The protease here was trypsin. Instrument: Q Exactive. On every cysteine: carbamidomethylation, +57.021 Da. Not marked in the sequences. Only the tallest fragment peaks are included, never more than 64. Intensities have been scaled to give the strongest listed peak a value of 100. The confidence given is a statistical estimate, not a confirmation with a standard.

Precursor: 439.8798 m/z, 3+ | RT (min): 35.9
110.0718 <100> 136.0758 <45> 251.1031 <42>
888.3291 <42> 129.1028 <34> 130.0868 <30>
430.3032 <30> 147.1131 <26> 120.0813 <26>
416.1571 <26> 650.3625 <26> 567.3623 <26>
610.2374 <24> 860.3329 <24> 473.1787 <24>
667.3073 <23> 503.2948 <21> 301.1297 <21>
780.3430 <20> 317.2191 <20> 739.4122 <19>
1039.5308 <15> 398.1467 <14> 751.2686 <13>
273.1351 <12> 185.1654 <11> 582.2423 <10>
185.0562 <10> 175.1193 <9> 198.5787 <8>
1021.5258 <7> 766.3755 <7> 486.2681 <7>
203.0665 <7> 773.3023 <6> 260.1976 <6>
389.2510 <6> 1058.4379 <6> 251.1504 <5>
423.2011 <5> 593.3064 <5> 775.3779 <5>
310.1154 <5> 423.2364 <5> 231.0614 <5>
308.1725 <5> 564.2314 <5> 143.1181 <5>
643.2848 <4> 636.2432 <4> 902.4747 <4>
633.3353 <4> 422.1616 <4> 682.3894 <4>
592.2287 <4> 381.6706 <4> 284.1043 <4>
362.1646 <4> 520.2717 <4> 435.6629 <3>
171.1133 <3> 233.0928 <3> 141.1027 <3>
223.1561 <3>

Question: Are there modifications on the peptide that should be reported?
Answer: Yes; deamidation on N6.

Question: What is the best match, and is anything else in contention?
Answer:
#1 DYHYGN[Deamidated]HLGLK, very high, 99%

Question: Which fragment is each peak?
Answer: H immonium 110.0718, y1-H2O 129.1028, y1-NH3 130.0868, Y immonium 136.0758, internal LG-CO 143.1181, y1 147.1131, internal LG 171.1133, internal HL-CO 223.1561, a2 251.1031, internal HL 251.1504, y2 260.1976, internal YH-CO 273.1351, internal YH 301.1297, internal HLG 308.1725, internal GN[Deamidated]H 310.1154, y3 317.2191, b3-H2O 398.1467, b3 416.1571, internal GN[Deamidated]HL 423.2011, y4 430.3032, b7-H2O^2 435.6629, internal HYGN[Deamidated] 473.1787, y9^2 520.2717, y5 567.3623, b5 636.2432, y6 682.3894, y7 739.4122, b6 751.2686, a7 860.3329, b7 888.3291, y8 902.4747, y9 1039.5308, b9 1058.4379

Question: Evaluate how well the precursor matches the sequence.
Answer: The error is +2.0 ppm, given a calculated m/z of 439.8789.

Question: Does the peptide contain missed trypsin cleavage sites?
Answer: Missed sites: 0.

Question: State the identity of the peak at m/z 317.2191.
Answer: m/z 317.2191 corresponds to y3, i.e. the last 3 residues (GLK), charge 1+.

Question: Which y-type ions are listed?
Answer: y1, y2, y3, y4, y5, y6, y7, y8 and y9.